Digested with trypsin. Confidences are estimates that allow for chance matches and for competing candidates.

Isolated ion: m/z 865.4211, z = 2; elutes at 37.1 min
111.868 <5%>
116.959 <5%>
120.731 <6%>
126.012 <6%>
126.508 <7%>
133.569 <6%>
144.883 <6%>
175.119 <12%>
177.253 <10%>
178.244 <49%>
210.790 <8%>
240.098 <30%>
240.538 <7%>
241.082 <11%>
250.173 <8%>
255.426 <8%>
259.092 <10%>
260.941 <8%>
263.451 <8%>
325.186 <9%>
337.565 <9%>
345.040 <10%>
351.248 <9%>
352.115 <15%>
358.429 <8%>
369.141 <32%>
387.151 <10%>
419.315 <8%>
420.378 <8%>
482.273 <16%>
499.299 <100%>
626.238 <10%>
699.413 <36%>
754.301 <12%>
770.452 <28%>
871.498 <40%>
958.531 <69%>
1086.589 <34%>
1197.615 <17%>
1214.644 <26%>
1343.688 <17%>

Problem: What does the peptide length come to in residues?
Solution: Residues: 15.

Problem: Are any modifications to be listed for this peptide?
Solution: No, nothing to report.

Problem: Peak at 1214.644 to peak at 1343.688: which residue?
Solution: The residue matching the gap of 129.044 is glutamate (E), residue mass 129.043.

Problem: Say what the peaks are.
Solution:
- y1, 175.119
- y4, 499.299
- y6, 699.413
- y7, 770.452
- y8, 871.498
- y9, 958.531
- y10, 1086.589
- y11, 1214.644
- y12, 1343.688
- b3, 387.151
- y4-NH3, 482.273
- y11-NH3, 1197.615
- b2-H2O, 240.098
- b2-NH3, 241.082
- b3-H2O, 369.141
- b5-H2O, 626.238
- b6-H2O, 754.301
- int(EE), 259.092
- int(PVQ), 325.186

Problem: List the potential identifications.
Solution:
1. EQEEQQSTASLPVQR [99%]

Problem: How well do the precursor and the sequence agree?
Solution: The calculated m/z comes out at 865.4212, for an error of -0.1 ppm.

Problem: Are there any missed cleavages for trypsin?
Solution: None.

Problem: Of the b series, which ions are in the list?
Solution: b3.

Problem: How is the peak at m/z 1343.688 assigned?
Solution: The ion observed at m/z 1343.688 is y12. It represents the last 12 residues (EQQSTASLPVQR), charge 1+.